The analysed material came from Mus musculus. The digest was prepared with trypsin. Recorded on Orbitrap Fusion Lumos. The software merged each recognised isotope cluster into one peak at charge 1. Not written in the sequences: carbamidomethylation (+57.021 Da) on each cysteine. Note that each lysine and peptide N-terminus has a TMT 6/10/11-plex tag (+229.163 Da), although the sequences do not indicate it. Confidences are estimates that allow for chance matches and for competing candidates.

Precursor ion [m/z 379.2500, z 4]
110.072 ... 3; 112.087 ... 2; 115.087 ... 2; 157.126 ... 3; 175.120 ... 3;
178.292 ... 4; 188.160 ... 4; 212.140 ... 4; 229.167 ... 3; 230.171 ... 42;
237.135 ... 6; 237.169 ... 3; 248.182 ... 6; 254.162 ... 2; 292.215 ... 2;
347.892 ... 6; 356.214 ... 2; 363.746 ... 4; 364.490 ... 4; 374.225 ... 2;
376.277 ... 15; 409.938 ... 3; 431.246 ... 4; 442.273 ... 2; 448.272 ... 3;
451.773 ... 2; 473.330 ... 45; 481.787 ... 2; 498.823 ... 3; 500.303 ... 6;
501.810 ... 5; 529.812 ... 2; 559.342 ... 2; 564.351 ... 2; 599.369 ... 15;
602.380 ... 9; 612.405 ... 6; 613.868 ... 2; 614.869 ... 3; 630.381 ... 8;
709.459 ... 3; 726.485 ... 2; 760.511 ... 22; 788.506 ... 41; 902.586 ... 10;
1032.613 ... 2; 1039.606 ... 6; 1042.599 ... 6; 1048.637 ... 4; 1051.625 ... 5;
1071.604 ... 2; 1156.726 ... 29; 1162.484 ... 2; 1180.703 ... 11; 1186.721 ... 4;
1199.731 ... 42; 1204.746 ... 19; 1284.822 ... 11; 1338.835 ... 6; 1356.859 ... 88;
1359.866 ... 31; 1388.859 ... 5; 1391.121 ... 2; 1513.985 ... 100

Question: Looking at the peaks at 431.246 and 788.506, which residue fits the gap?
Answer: The match is lysine (K) with a TMT 6/10/11-plex tag: gap 357.260, residue mass 357.258.

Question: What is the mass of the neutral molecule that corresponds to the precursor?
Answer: Multiplying (m/z − 1.00728) by 4 gives a neutral mass of 1512.971 Da.

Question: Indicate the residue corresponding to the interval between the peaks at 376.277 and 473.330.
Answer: Gap: 97.053 | Match: proline (P) | Residue mass: 97.053

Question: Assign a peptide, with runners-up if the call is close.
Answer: GSGKPRPK
Confidence: firm

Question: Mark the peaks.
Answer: 112.087 imm R-17 | 230.171 intact tag | 237.169 y2^2 | 347.892 b6^3 | 356.214 b2-18 | 363.746 y4^2 | 374.225 b2 | 376.277 y1 | 409.938 y7^3 | 431.246 b3 | 473.330 y2 | 612.405 y3-17 | 709.459 y4-17 | 726.485 y4 | 760.511 a4 | 788.506 b4 | 1513.985 parent